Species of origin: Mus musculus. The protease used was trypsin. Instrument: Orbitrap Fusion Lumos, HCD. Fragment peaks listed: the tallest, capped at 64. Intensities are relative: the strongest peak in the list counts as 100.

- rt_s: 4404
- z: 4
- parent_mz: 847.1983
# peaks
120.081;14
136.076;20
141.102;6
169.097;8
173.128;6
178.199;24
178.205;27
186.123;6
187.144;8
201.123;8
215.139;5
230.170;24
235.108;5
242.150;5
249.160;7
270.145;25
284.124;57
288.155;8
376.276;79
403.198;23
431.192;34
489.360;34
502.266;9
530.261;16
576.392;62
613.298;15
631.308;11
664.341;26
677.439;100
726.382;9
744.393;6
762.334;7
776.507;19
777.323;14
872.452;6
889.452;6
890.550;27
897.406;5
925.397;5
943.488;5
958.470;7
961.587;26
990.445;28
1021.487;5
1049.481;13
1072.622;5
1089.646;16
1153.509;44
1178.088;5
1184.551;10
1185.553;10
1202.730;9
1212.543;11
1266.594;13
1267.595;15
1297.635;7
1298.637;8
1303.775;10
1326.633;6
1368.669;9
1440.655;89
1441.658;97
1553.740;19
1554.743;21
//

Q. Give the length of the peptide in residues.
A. A total of 29 residues.

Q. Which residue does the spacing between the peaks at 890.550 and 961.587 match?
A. The difference is 71.037, which corresponds to alanine (A), residue mass 71.037.

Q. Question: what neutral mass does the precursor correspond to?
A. Multiplying (m/z − 1.00728) by 4 gives a neutral mass of 3384.764 Da.

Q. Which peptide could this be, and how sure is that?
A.
1. SSIYGRPGAC(cam)YIDIPADFVTLQANVTSIK(tmt) - 0.99

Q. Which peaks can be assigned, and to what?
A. 376.276 (y1 +K(tmt)), 489.360 (y2 +I), 576.392 (y3 +S), 677.439 (y4 +T), 776.507 (y5 +V), 890.550 (y6 +N), 961.587 (y7 +A), 1089.646 (y8 +Q), 1202.730 (y9 +L), 1303.775 (y10 +T), 288.155 (b3 +SSI), 664.341 (b6 +YGR), 889.452 (b9 +PGA), 1049.481 (b10 +C(cam)), 1212.543 (b11 +Y), 1440.655 (b13 +ID), 1553.740 (b14 +I), 1072.622 (y8-NH3), 270.145 (b3-H2O), 1021.487 (a10), 1184.551 (a11), 141.102 (internal PA-CO), 169.097 (internal PA), 173.128 (internal SI-CO), 187.144 (internal TL-CO), 201.123 (internal SI), 215.139 (internal TL), 242.150 (internal LQ), 284.124 (internal PAD), 431.192 (internal PADF), 530.261 (internal PADFV), 631.308 (internal PADFVT), 120.081 (imm(F)), 136.076 (imm(Y)), 230.170 (tag ion), 1185.553 (a11 13C), 1441.658 (b13 13C), 1554.743 (b14 13C)

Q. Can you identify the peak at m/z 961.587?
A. The ion at m/z 961.587 is y7, corresponding to the last 7 residues (ANVTSIK), charge 1+.

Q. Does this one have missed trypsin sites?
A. Zero.

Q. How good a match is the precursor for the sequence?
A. The computed m/z is 847.1970; the error is therefore +1.5 ppm.